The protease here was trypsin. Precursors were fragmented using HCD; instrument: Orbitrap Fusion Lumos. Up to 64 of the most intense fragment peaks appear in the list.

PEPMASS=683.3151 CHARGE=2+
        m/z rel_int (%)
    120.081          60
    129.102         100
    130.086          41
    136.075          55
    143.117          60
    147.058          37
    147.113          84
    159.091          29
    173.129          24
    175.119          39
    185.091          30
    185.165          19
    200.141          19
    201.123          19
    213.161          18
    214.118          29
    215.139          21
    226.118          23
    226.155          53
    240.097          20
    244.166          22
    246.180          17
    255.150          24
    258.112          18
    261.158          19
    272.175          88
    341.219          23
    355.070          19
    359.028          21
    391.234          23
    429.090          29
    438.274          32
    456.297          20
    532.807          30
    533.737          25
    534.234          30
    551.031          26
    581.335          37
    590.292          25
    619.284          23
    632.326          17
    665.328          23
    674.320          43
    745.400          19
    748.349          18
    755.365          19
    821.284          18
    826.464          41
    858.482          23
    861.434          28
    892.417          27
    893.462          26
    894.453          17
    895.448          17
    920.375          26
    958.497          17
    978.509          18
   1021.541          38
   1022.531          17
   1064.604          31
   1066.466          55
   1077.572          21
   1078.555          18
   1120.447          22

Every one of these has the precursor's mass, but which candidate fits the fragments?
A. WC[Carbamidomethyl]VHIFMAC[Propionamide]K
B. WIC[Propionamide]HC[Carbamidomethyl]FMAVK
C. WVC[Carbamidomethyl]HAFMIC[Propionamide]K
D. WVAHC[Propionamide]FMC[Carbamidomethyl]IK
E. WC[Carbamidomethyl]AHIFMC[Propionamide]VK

Option B.

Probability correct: 90%
Assigned peaks:
- y1, 147.113
- y2, 246.180
- y6, 755.365
- y7, 892.417
- y8, 1066.466
- y8++, 533.737
- b8, 1120.447
- y1-H2O, 129.102
- y1-NH3, 130.086
- a2, 272.175
- parent-H2O++, 674.320
- immonium F, 120.081
- immonium W, 159.091
- y8++ M+1, 534.234